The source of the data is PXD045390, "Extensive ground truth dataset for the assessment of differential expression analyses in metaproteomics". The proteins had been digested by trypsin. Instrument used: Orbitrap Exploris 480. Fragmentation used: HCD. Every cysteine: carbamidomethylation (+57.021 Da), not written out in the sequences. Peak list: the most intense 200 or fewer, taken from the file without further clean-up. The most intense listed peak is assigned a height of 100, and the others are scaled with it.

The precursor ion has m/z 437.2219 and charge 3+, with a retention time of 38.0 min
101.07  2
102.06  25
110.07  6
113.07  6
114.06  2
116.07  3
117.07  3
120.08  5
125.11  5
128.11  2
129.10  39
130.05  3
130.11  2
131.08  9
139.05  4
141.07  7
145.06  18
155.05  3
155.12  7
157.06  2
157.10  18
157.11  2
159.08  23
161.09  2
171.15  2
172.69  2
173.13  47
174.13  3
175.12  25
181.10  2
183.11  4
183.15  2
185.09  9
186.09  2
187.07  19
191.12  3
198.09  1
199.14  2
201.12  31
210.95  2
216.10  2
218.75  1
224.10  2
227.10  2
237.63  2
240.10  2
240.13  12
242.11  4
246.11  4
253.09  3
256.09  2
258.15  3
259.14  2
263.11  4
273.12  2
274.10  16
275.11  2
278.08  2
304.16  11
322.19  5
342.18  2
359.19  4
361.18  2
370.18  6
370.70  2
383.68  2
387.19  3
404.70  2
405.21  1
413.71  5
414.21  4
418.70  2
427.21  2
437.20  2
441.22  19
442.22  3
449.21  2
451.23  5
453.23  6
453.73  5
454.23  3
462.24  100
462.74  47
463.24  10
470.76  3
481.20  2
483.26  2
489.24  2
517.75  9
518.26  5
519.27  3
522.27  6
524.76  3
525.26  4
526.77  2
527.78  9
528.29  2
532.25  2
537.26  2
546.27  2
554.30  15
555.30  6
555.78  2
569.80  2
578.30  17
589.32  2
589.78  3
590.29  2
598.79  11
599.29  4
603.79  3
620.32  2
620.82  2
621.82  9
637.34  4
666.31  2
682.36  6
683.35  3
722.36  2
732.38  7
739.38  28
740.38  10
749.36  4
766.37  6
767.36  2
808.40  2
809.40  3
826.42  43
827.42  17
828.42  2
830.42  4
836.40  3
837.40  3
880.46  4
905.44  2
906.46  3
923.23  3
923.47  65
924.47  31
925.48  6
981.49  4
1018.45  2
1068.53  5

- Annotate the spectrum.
  462.24 [y8++]; 923.47 [y8]; 173.13 [a2]; 462.74 [y8++ M+1]; 826.42 [y7]; 924.47 [y8 M+1]; 201.12 [b2]; 739.38 [y6]; 175.12 [y1]; 102.06 [Imm-E]; 159.08 [int(GE-CO)]; 187.07 [int(GE)]; 441.22 [y3]; 145.06 [int(SG)]; 157.10 [int(PS-CO)]; 827.42 [y7 M+1]; 274.10 [int(SGE)]; 554.30 [y4]; 240.13 [b3-H2O]; 598.79 [y11++]; 304.16 [y2]; 463.24 [y8++ M+2]; 740.38 [y6 M+1]; 185.09 [int(PS)]; 517.75 [y9-H2O++]; 110.07 [Imm-H]; 925.48 [y8 M+2]; 453.23 [y8-H2O++]; 682.36 [y5]; 413.71 [y7++]; 453.73 [y8-H2O++ M+1]; 518.26 [y9-H2O++ M+1]; 599.29 [y11++ M+1]; 183.11 [b2-H2O]; 242.11 [int(PSG)]; 414.21 [y7++ M+1]; 359.19 [a4]; 387.19 [b4]; 442.22 [y3 M+1]; 174.13 [a2 M+1]; 589.78 [y11-H2O++]; 117.07 [int(SG-CO)]; 258.15 [b3]; 828.42 [y7 M+2]; 620.32 [int(PSGQLH)]; 808.40 [y7-H2O]; 227.10 [int(EP)]; 722.36 [y6-NH3]; 256.09 [int(SGE-H2O)]; 273.12 [int(SGQ)]; 101.07 [Imm-Q]; 546.27 [y10-H2O++]; 404.70 [y7-H2O++]; 275.11 [int(SGE) M+1]; 157.11 [y1-H2O]; 224.10 [int(PSG-H2O)]

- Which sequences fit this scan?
  LSGEPSGQLHER
Estimated probability: 99%

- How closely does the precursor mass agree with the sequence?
  That is an error of +1.3 ppm, since the calculated m/z is 437.2214.